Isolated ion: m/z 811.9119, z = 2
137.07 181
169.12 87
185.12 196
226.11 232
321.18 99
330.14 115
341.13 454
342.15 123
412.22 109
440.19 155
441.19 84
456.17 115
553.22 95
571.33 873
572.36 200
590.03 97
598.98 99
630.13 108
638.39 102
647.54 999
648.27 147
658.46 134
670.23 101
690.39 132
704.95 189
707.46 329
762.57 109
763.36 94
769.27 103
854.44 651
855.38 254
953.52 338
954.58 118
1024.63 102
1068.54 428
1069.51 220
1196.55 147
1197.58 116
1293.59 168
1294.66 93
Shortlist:
- VDDPQDVFK[Label:13C(6)15N(2)]PTTSR[Label:13C(6)15N(4)] 0.99
Calculated mass: 1621.8067 Da
Mass error: +1.6 ppm
Explained intensity: 75%
Backbone bonds with an ion: 10 of 13
Protein match: SUN domain-containing protein 1 (SUN1, O94901)
Residues: 332-345
Observed mass: 1621.809 Da
Order not shown by the fragments: P10-S13
Identified fragments: 185.12 = y1; 330.14 = b3; 456.17 = y4-H2O; 553.22 = y5-H2O; 571.33 = y5; 572.36 = y5 isotope; 590.03 = y10-H2O 2+; 598.98 = y10 2+; 638.39 = y11-H2O 2+; 647.54 = y11 2+; 670.23 = b6; 690.39 = y6-NH3; 704.95 = y12 2+; 707.46 = y6; 762.57 = y13 2+; 769.27 = b7; 854.44 = y7; 855.38 = y7 isotope; 953.52 = y8; 954.58 = y8 isotope; 1068.54 = y9; 1069.51 = y9 isotope; 1196.55 = y10; 1197.58 = y10 isotope; 1293.59 = y11; 1294.66 = y11 isotope

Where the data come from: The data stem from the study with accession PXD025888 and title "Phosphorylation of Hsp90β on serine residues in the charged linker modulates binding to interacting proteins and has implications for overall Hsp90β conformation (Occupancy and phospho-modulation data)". This sample is of Homo sapiens origin. Recorded on Orbitrap Fusion. Fragment tolerance: 0.5 m/z.